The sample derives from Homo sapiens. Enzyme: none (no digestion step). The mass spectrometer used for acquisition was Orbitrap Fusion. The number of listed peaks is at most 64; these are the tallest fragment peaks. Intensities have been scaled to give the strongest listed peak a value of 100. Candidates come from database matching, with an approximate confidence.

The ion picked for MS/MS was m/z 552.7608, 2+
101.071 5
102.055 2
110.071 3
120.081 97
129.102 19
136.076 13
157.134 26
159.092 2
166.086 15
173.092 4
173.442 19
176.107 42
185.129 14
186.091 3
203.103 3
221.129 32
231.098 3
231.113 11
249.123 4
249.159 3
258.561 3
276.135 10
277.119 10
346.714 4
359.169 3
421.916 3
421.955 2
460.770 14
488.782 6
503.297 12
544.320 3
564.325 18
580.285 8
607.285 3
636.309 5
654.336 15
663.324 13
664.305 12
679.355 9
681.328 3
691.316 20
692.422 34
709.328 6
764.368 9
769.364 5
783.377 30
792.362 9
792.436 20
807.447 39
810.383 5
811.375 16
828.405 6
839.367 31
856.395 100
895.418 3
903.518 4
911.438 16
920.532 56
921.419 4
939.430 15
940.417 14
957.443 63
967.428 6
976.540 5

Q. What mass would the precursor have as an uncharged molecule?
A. Neutral mass: 1103.507 Da; formula: (m/z − 1.00728) × 2.

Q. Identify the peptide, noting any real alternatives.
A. FTSDRGFQF
Est. probability: 99%

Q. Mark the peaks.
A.
ion	m/z
y1	166.086
y5	654.336
y6	769.364
y7	856.395
y8	957.443
b2	249.123
b5	607.285
b6	664.305
b7	811.375
b8	939.430
y2-H2O	276.135
y2-NH3	277.119
y7-NH3	839.367
y8-NH3	940.417
b2-H2O	231.113
b8-H2O	921.419
a2	221.129
a6	636.309
a7	783.377
a8	911.438
SDR internal	359.169
immonium Q	101.071
immonium F	120.081